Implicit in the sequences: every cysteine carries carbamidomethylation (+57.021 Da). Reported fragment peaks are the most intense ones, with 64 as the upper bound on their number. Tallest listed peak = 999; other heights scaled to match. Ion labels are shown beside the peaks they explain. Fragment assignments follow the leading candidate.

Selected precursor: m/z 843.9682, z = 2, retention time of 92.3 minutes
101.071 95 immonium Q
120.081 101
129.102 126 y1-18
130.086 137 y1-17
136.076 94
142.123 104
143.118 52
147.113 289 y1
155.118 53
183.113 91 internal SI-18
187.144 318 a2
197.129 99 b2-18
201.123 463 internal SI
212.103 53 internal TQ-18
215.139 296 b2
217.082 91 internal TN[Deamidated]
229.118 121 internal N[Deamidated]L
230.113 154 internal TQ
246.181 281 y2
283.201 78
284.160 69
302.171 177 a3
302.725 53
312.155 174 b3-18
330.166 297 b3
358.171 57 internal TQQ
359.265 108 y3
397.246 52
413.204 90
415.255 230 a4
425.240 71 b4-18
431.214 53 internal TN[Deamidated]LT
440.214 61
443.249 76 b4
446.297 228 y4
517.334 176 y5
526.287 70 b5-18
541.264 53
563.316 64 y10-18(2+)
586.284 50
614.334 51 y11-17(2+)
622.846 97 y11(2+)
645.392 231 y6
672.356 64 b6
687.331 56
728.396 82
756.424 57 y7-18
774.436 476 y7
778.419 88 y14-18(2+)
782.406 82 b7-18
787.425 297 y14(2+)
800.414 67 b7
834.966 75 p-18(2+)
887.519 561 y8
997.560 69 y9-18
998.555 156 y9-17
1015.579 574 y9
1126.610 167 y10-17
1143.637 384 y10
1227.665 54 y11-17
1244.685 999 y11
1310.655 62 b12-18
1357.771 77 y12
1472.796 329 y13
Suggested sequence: ITN[Deamidated]LTQQLEQASIVK (99%)
PTMs: deamidation on N3
Precursor mass error: +1.1 ppm
Matched intensity: 90%
Bond coverage: 14 of 14
Organism: Homo sapiens
Order taken from the database: none

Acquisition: Species of origin: Homo sapiens. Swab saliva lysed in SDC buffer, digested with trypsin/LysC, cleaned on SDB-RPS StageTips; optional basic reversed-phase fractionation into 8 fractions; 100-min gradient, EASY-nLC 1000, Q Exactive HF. Sample details: material: saliva; clinical group: healthy; fraction: 8. The digest was prepared with trypsin. The method of fragmentation was HCD.